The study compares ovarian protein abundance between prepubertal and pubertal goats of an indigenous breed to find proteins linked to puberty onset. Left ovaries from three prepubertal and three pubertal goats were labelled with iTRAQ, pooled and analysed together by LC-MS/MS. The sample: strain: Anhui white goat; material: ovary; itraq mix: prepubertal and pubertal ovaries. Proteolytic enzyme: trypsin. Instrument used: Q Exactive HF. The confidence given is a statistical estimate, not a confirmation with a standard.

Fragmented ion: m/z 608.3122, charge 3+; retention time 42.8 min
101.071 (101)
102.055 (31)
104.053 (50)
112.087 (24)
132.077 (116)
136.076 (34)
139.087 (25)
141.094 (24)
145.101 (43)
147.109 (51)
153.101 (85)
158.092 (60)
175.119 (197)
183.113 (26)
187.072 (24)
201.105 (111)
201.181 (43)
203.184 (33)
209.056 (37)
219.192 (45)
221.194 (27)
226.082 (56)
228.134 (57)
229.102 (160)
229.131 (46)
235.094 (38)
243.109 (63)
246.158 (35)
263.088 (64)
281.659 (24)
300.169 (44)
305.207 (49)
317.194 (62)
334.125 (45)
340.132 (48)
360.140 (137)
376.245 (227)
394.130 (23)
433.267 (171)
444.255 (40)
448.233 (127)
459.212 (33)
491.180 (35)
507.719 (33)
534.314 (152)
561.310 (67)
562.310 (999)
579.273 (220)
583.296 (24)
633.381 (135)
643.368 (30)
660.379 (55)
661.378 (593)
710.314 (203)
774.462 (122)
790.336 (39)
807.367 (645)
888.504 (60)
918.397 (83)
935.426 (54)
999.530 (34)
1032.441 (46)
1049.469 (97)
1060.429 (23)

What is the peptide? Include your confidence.
[+304.2054]-AGEVINQPMMMAAR
Posterior probability: 0.99
Alternatives: -

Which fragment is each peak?
101.071 imm(Q); 102.055 imm(E); 104.053 imm(M); 112.087 imm(R-NH3); 158.092 y1-NH3; 175.119 y1; 187.072 int(GE); 201.105 int(PM-CO); 228.134 int(IN); 229.102 int(PM); 229.131 y2-NH3; 235.094 int(MM-CO); 243.109 int(NQ); 246.158 y2; 263.088 int(MM); 300.169 y3-NH3; 317.194 y3; 334.125 int(MMA); 360.140 int(PMM); 376.245 b1; 394.130 int(MMM); 433.267 b2; 448.233 y4; 491.180 int(PMMM); 534.314 a3; 562.310 b3; 579.273 y5; 643.368 b4-H2O; 661.378 b4; 710.314 y6; 774.462 b5; 790.336 y7-NH3; 807.367 y7; 888.504 b6; 918.397 y8-NH3; 935.426 y8; 999.530 b7-NH3; 1032.441 y9-NH3; 1049.469 y9

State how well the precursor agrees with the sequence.
Against the calculated m/z of 608.3142, the error is -3.2 ppm.

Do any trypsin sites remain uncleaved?
Missed sites: 0.